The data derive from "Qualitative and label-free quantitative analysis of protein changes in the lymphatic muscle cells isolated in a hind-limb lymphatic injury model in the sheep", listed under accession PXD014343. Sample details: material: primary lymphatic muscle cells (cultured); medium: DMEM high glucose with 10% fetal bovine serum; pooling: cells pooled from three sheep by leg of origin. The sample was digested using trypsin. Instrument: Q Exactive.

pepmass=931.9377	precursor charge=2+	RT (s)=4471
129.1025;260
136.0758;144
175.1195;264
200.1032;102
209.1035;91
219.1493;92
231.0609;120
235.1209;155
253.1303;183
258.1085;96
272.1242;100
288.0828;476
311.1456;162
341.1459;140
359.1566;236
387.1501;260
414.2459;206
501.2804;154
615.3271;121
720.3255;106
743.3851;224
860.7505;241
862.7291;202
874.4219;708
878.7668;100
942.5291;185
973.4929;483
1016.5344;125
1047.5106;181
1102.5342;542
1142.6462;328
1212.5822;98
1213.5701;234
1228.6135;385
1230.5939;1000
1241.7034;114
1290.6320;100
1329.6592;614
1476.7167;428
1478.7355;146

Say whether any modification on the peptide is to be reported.
No, none to report.

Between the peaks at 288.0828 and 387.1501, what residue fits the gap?
Gap 99.0673: valine (V), residue mass 99.0684.

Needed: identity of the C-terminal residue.
R = arginine.

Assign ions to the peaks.
- 175.1195: y1 +R
- 414.2459: y4 +PAA
- 501.2804: y5 +S
- 615.3271: y6 +N
- 743.3851: y7 +Q
- 874.4219: y8 +M
- 973.4929: y9 +V
- 1102.5342: y10 +E
- 1230.5939: y11 +Q
- 1329.6592: y12 +V
- 1476.7167: y13 +F
- 231.0609: b2 +DD
- 288.0828: b3 +G
- 387.1501: b4 +V
- 1212.5822: y11-H2O
- 1213.5701: y11-NH3
- 359.1566: a4
- 258.1085: int. QE
- 272.1242: int. DGV

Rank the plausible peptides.
DDGVFVQEVMQNSPAAR (99%)

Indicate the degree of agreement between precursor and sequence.
Calculation gives m/z 931.9387, hence an error of -1.1 ppm.